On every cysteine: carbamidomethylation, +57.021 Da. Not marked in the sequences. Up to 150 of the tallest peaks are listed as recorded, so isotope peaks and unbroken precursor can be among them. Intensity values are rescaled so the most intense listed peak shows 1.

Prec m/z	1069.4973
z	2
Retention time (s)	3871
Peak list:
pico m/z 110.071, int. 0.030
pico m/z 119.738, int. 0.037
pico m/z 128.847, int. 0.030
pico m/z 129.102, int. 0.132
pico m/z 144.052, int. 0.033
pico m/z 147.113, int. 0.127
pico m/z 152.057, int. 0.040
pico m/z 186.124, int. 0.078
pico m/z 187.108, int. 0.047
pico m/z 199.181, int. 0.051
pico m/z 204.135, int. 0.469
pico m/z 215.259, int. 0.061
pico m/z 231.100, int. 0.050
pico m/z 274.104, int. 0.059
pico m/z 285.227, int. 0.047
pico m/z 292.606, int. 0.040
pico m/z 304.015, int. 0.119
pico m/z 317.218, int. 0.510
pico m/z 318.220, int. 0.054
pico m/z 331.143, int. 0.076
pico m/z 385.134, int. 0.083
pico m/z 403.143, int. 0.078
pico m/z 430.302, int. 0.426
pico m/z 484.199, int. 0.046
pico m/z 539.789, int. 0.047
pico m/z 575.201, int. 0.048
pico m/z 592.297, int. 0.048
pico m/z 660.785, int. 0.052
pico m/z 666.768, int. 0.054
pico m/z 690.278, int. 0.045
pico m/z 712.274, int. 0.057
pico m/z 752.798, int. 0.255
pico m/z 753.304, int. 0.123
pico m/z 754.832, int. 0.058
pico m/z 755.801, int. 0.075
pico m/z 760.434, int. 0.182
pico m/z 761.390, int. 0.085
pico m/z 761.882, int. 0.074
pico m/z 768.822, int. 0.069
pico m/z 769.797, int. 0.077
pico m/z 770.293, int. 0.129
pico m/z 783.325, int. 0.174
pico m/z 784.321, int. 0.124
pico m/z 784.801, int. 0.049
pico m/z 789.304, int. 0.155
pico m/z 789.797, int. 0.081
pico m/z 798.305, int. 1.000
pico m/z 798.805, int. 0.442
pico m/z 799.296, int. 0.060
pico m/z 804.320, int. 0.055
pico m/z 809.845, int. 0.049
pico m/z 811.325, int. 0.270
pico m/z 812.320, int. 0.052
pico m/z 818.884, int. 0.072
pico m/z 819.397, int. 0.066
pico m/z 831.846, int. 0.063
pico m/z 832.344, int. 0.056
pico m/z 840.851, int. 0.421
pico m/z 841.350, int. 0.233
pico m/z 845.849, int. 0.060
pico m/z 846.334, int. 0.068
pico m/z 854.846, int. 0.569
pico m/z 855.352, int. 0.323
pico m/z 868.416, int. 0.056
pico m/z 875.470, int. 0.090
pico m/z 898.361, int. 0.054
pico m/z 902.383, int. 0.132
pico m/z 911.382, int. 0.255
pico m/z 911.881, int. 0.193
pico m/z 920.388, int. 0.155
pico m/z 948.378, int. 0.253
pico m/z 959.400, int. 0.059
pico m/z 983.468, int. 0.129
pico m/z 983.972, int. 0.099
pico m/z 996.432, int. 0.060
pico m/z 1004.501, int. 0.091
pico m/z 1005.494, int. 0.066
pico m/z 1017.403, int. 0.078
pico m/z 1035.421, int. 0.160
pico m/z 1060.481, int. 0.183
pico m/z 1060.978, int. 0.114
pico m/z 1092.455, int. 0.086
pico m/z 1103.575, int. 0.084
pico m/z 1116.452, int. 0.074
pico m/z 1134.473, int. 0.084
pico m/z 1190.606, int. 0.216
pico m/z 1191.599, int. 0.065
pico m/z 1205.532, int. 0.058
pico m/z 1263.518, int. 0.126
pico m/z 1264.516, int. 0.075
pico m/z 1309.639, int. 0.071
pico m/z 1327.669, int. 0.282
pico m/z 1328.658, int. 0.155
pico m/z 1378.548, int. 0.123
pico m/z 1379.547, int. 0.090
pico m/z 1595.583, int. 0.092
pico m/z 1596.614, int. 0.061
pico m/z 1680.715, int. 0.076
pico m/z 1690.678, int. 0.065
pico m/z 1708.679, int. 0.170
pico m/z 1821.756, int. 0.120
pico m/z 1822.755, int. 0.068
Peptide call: GDTEVDGHHSVEDCGILLGK
Confidence in the match: 0.99
Mods: only the fixed ones
Molecular formula: C88H140N26O34S
Error: +2.5 ppm
Bonds covered: 17 of 19
Protein: Imidazoleglycerol-phosphate dehydratase (hisB, A0AAI8MQ64)
Fragment matches: b15++ (798.305); b16++ (854.846); y3+ (317.218); y2+ (204.135); b15++ isotope (798.805); y4+ (430.302); b16++ isotope (855.352); y12+ (1327.669); b8+ (811.325); b17++ (911.382); b9+ (948.378); y11+ (1190.606); b17++ isotope (911.881); precursor-H2O++ (1060.481); y7+ (760.434); a8+ (783.325); b16+ (1708.679); b10+ (1035.421); a9+ (920.388); b15-H2O++ (789.304); y1-H2O+ (129.102); b17-H2O++ (902.383); y18++ (983.468); b14++ isotope (770.293); y1+ (147.113); b12+ (1263.518); b13+ (1378.548); b17+ (1821.756); precursor-H2O++ isotope (1060.978); y18++ isotope (983.972); b15+ (1595.583); y9+ (1004.501); y8+ (875.470); b13+ isotope (1379.547); y14++ (761.390); b11+ (1134.473); y10+ (1103.575); b4-H2O+ (385.134); y2-H2O+ (186.124); b4+ (403.143); b10-H2O+ (1017.403); b14++ (769.797); int CGI (331.143); b12+ isotope (1264.516); b11-H2O+ (1116.452); y15++ (818.884); y12-H2O+ (1309.639); b17+ isotope (1822.755); y11+ isotope (1191.599); b16-H2O+ (1690.678); b16-H2O++ (845.849); b19++ (996.432); b3+ (274.104); y16++ (868.416); y3+ isotope (318.220); y2-NH3+ (187.108); b5-H2O+ (484.199); Imm-H (110.071)

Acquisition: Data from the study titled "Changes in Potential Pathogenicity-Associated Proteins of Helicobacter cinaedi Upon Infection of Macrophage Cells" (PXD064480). Organism(s): Helicobacter cinaedi CCUG 18818 = ATCC BAA-847. Proteome of Helicobacter cinaedi strain BAA-847 was profiled under standard culture conditions and after 24 h infection of M1-type macrophages derived from donor blood, to find proteins linked to pathogenicity and foam cell formation. Sample conditions: strain: ATCC BAA-847. Protein cleavage by trypsin. MS/MS acquired on Q Exactive HF.